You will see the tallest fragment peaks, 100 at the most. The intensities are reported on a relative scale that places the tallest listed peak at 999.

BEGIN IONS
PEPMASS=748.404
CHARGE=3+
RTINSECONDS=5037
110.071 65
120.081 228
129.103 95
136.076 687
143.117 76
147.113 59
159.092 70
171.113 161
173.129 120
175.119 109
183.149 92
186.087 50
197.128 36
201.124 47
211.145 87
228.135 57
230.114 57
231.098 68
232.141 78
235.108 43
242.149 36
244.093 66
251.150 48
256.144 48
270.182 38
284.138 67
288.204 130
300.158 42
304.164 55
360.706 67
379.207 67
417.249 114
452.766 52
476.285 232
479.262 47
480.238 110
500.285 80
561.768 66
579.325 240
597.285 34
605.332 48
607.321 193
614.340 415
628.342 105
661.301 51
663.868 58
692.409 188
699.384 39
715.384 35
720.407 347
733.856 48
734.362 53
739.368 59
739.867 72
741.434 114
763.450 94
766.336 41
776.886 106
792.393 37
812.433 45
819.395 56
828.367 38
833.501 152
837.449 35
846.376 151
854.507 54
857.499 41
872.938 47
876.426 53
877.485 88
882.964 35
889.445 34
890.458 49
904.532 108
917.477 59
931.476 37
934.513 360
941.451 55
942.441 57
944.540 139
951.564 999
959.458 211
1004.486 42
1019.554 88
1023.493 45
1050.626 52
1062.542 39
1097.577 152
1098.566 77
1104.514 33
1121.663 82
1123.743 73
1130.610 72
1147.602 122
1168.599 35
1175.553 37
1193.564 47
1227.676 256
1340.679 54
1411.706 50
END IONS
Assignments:
- imm(Y), 136.076
- y1, 175.119
- b2, 230.114
- int. LAG, 242.149
- y2, 288.204
- y8²⁺, 476.285
- y4, 500.285
- y5, 628.342
- b6, 661.301
- y6, 741.434
- y13²⁺, 763.450
- b8-H2O, 828.367
- b8, 846.376
- y7, 854.507
- b9-H2O, 941.451
- b9-NH3, 942.441
- y8, 951.564
- b9, 959.458
- y9, 1050.626
- b10-H2O, 1104.514
- y10, 1121.663
- b11-H2O, 1175.553
- b11, 1193.564
Top hit: TQC(+57.02)SLAGQLYAVPLIQPDLR - 99%
Molecular formula: C99H163N27O30S
Monoisotopic mass: 2242.1780 Da
Explained intensity: 34%
Bonds covered: 14 of 19
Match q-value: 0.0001
Protein match: WASH complex subunit 1 (Washc1, Q8VDD8)
Protein's organism: Mus musculus
Neutral mass: 2242.190 Da

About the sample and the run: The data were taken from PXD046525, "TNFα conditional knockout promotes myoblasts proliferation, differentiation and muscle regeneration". organism=Mus musculus. Experimental condition: material: primary myoblasts; genotype: floxed control (Tnf flox); time: 2 days differentiation; extract: cytoplasmic protein fraction. Proteolysis: trypsin. For these measurements the instrument was Orbitrap Exploris 480 and fragmentation was done by HCD.